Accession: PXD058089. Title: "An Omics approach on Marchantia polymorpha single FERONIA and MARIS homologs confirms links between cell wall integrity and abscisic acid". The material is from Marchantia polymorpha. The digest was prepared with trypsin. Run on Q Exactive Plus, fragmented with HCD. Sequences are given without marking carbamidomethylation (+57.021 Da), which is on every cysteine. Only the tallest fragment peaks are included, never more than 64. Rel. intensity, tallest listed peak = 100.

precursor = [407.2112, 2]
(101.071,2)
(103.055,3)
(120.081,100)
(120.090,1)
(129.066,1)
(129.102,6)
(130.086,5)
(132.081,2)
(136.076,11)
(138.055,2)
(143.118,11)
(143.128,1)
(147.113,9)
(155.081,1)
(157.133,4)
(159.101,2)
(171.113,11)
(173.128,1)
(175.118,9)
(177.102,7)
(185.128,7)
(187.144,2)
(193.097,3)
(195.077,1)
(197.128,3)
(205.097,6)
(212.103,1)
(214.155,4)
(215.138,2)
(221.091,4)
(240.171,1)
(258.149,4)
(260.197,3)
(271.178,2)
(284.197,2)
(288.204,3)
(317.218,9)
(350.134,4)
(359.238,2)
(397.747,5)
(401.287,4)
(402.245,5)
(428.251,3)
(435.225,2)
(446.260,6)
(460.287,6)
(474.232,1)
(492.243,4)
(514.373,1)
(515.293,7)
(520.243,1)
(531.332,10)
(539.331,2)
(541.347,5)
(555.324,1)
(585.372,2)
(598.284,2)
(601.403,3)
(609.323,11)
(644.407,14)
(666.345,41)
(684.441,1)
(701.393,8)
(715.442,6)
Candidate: FGYEGIK
ID confidence: confident
Precursor error: +1.2 ppm
Bond coverage: 6 of 6
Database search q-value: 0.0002
Observed mass: 812.408 Da
Residues the ladder does not order: none
Peaks accounted for: 120.081 is immonium F, 666.345 is y6, 609.323 is y5, 171.113 is int GI, 136.076 is immonium Y, 143.118 is int GI-CO, 147.113 is y1, 317.218 is y3, 177.102 is a2, 129.102 is y1-H2O, 205.097 is b2, 446.260 is y4, 130.086 is y1-NH3, 350.134 is int GYE, 221.091 is int GY, 193.097 is int GY-CO, 260.197 is y2, 428.251 is y4-H2O